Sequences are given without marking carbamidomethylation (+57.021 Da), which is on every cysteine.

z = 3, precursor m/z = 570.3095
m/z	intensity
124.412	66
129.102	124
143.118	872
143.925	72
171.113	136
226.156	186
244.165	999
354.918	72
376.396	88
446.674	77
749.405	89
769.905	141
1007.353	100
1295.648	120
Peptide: AVNEFAHNRAELIPK - 60%; or none of these - 40%
Observed mass: 1707.907 Da
Assignments:
124.412	66	?
129.102	124	y1-H2O
143.118	872	a2
143.925	72	?
171.113	136	b2
226.156	186	y2-H2O
244.165	999	y2
354.918	72	?
376.396	88	?
446.674	77	?
749.405	89	?
769.905	141	y13^2
1007.353	100	?
1295.648	120	?

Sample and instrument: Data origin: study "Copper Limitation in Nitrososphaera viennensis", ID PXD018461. The sample derives from Nitrososphaera viennensis EN76. Conditions of this sample: strain: EN76; material: cells; treatment: copper limitation (TETA chelator); time: 13 days; extract: TRIzol protein extract. The digest was prepared with trypsin. Recorded on Q Exactive Plus. Charge deconvolution was applied to those fragments whose charge was readable.